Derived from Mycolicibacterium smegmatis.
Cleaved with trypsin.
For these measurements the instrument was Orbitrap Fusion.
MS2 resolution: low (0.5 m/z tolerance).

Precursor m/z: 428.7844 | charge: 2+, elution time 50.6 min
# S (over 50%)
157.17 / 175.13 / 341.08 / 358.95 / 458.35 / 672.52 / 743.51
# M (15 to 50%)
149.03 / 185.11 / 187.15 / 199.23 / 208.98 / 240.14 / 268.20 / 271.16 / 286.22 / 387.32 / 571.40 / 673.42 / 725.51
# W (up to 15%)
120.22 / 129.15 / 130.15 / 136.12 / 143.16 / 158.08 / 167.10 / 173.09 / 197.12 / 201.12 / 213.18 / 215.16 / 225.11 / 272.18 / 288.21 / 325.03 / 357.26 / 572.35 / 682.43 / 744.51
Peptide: IATLAVLR - 99%
Elemental formula: C39H73N11O10; Backbone bonds with an ion: 7 of 7; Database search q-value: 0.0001; Taxon: Mycolicibacterium smegmatis; Observed mass: 855.554 Da; Residues the ladder does not order: none
Peak labels: 458.35 = y4; 672.52 = y6; 175.13 = y1; 157.17 = a2; 743.51 = y7; 185.11 = b2; 571.40 = y5; 286.22 = b3; 271.16 = y2-NH3; 387.32 = y3; 673.42 = y6 isotope; 268.20 = b3-H2O; 725.51 = y7-H2O; 288.21 = y2; 744.51 = y7 isotope; 167.10 = b2-H2O; 682.43 = b7; 572.35 = y5 isotope